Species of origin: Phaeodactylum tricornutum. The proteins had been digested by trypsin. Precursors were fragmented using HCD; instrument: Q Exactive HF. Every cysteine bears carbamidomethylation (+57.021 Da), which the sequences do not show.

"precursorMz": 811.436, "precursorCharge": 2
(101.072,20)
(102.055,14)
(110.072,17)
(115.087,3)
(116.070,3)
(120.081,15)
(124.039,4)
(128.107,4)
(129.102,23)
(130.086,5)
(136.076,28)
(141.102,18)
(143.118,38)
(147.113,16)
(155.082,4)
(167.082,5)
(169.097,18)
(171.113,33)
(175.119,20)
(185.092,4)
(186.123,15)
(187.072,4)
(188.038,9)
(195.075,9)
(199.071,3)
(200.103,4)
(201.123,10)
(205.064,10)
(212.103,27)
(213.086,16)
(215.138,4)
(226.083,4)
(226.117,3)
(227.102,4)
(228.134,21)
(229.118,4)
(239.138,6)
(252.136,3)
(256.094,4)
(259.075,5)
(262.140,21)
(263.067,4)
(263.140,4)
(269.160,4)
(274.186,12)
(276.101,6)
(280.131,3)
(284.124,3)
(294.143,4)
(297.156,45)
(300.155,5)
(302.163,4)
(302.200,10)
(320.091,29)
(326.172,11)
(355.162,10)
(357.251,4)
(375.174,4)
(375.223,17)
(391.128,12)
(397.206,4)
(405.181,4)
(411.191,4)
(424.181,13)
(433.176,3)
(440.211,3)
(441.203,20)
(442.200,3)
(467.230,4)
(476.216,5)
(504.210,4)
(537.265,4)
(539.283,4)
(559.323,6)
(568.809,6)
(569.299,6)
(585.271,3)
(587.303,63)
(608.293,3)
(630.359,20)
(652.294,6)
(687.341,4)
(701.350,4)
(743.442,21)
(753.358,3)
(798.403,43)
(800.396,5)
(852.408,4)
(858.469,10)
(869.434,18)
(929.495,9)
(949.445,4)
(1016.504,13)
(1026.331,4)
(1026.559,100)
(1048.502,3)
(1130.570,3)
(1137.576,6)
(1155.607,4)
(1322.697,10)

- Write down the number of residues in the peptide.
  A total of 16 residues.

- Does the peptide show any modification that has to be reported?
  No, none to report.

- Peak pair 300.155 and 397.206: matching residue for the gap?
  The step is 97.051; proline (P) has residue mass 97.053 and matches it.

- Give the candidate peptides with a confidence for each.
  1. GLEPAQPADIAGVEVR - fairly high, 90%

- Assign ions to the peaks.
  1026.559 y(10); 297.156 int. PAQ; 143.118 a(2); 171.113 b(2); 228.134 int. AGV; 743.442 y(7); 175.119 y(1); 101.072 immonium Q; 630.359 y(6); 102.055 immonium E; 274.186 y(2); 858.469 y(8); 1322.697 y(13); 929.495 y(9); 1137.576 y(11)-NH3; 568.809 y(11)-H2O++; 569.299 y(11)-NH3++; 559.323 y(5); 300.155 b(3); 397.206 b(4); 284.124 int. PAD

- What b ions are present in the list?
  b2, b3 and b4.

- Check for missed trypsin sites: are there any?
  No site was missed.

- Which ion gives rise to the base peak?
  At m/z 1026.559: y(10), corresponding to the last 10 residues (PADIAGVEVR), charge 1+.